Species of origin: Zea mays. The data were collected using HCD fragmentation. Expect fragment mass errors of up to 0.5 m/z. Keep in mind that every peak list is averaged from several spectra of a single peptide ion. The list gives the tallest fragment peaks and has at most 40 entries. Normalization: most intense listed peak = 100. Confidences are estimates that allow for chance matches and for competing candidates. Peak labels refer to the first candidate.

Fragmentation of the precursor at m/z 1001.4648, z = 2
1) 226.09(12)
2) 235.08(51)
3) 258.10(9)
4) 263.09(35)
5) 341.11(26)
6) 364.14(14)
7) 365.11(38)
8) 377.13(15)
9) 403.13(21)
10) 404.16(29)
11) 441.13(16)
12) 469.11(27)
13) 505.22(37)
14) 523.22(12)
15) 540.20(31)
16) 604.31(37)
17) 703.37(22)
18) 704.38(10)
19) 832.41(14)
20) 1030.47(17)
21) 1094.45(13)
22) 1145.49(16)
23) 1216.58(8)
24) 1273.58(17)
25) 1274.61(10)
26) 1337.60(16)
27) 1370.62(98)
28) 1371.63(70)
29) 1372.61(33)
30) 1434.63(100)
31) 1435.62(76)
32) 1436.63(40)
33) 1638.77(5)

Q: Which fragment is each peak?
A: a2+ at 235.08; b2+ at 263.09; b3+ at 364.14; b4-H2O+ at 403.13; y4+ at 404.16; y5+ at 505.22; a5+ at 540.20; y6+ at 604.31; y7+ at 703.37; y8+ at 832.41; y10+ at 1094.45; y13+ at 1337.60; y14+ at 1434.63; y14+ isotope at 1435.62; y16+ at 1638.77

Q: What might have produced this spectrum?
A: YVTGFPGADDM[Oxidation]EVVTGTAR [confident, 99%]

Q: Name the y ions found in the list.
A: y4, y5, y6, y7, y8, y10, y13, y14 and y16.

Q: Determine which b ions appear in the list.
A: b2 and b3.

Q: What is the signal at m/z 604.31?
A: You are looking at y6+ at m/z 604.31, which corresponds to the last 6 residues (VTGTAR), charge 1+.

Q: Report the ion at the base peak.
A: The ion at m/z 1434.63 is y14+, corresponding to the last 14 residues (PGADDMEVVTGTAR), charge 1+.